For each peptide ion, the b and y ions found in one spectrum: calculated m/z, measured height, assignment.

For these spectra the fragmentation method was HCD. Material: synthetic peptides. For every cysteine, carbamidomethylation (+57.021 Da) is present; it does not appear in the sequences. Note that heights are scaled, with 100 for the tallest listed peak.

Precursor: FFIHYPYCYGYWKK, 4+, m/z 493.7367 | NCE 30
147.11 27 y1
231.15 2 y3²⁺
275.21 30 y2
295.14 23 b2
312.68 7 y4²⁺
341.19 17 y5²⁺
354.68 3 b5²⁺
403.21 3 b6²⁺
422.20 16 y9³⁺
422.72 13 y6²⁺
461.29 41 y3
484.74 2 b7²⁺
502.74 18 y7²⁺
522.24 43 y11³⁺
545.29 30 b4
559.93 24 y12³⁺
564.75 3 b8²⁺
584.27 14 y8²⁺
608.96 23 y13³⁺
609.28 40 b13³⁺
624.35 27 y4
632.79 98 y9²⁺
681.37 100 y5
708.35 14 b5
714.33 52 y10²⁺
782.86 28 y11²⁺
844.44 67 y6
968.47 9 b7
1004.47 41 y7
1128.50 3 b8
1167.53 16 y8
1264.58 18 y9

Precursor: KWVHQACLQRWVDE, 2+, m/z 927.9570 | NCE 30
148.06 8 y1
414.25 43 b3
551.31 46 b4
654.34 17 b10²⁺
679.37 23 b5
704.34 23 y5
721.34 77 y11²⁺
747.38 26 b11²⁺
770.87 25 y12²⁺
796.92 64 b12²⁺
832.39 18 y6
854.43 100 b13²⁺
863.91 50 y13²⁺
910.44 28 b7
945.48 16 y7
1105.51 26 y8
1176.55 73 y9
1304.61 54 y10
1441.66 37 y11

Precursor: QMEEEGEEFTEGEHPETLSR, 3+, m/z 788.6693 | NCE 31
175.12 7 y1
260.11 10 b2
262.15 6 y2
351.69 3 y6²⁺
375.24 4 y3
389.15 7 b3
420.22 14 y7²⁺
476.28 10 y4
484.74 1 y8²⁺
513.25 11 y9²⁺
518.19 1 b4
577.78 8 y10²⁺
605.33 4 y5
628.30 28 y11²⁺
701.83 29 y12²⁺
702.38 100 y6
766.35 21 y13²⁺
830.88 9 y14²⁺
839.44 30 y7
859.39 53 y15²⁺
923.91 22 y16²⁺
968.48 6 y8
988.43 16 y17²⁺
1025.50 25 y9
1052.95 17 y18²⁺
1118.47 4 y19²⁺
1154.54 13 y10
1255.59 14 y11
1402.66 5 y12
1531.70 1 y13

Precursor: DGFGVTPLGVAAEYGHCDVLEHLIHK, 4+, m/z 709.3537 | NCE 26
147.11 1 y1
173.06 1 b2
284.17 2 y2
320.12 10 b3
377.15 14 b4
476.21 5 b5
577.26 5 b6
683.34 2 y18³⁺
700.86 2 y11²⁺
721.03 2 y19³⁺
729.37 2 y12²⁺
753.38 92 y20³⁺
787.07 100 y21³⁺
787.40 71 b8
810.90 2 y13²⁺
839.10 8 y23³⁺
875.42 6 y14²⁺
910.94 9 y15²⁺
946.46 25 y16²⁺
995.99 9 y17²⁺
1024.50 25 y18²⁺
1081.05 13 y19²⁺
1129.57 25 y20²⁺
1180.10 4 y21²⁺

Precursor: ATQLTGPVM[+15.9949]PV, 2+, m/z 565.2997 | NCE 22
118.09 3 y1
173.09 3 b2
215.14 100 y2
301.15 14 b3
362.17 13 y3
414.23 12 b4
515.28 15 b5
558.30 8 y5
572.30 5 b6
615.32 24 y6
716.36 15 y7
768.43 5 b8
829.45 5 y8
915.46 23 b9

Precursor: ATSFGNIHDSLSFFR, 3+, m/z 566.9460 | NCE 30
173.09 21 b2
175.12 3 y1
278.65 1 y4²⁺
322.19 2 y2
469.26 3 y3
504.75 14 y8²⁺
556.29 9 y4
561.29 9 y9²⁺
618.31 6 y10²⁺
646.82 54 y11²⁺
669.37 3 y5
720.36 40 y12²⁺
756.40 11 y6
763.87 100 y13²⁺
814.40 8 y14²⁺
871.43 18 y7
1008.49 20 y8
1121.57 2 y9
1292.64 1 y11

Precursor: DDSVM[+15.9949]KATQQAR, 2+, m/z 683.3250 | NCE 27
175.12 11 y1
231.06 4 b2
246.16 4 y2
318.09 20 b3
374.21 8 y3
401.73 4 y7²⁺
417.16 11 b4
475.25 29 y8²⁺
502.27 12 y4
524.78 16 y9²⁺
564.20 12 b5
568.30 100 y10²⁺
596.27 2 b11²⁺
603.32 34 y5
625.81 43 y11²⁺
692.29 4 b6
763.33 9 b7
802.45 36 y7
864.38 4 b8
949.49 27 y8
992.44 4 b9
1048.56 4 y9
1191.53 2 b11

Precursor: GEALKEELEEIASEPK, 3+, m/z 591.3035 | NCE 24
147.11 14 y1
187.07 28 b2
187.11 4 y3²⁺
244.17 34 y2
258.11 19 b3
322.68 11 y6²⁺
371.19 6 b4
373.21 12 y3
460.24 43 y4
500.25 14 b9²⁺
531.28 100 y5
564.77 28 b10²⁺
621.32 12 b11²⁺
644.36 52 y6
701.36 14 y12²⁺
757.37 28 b7
757.90 17 y13²⁺
773.40 48 y7
793.42 42 y14²⁺
870.46 26 b8
902.45 17 y8
999.50 20 b9
1128.54 35 b10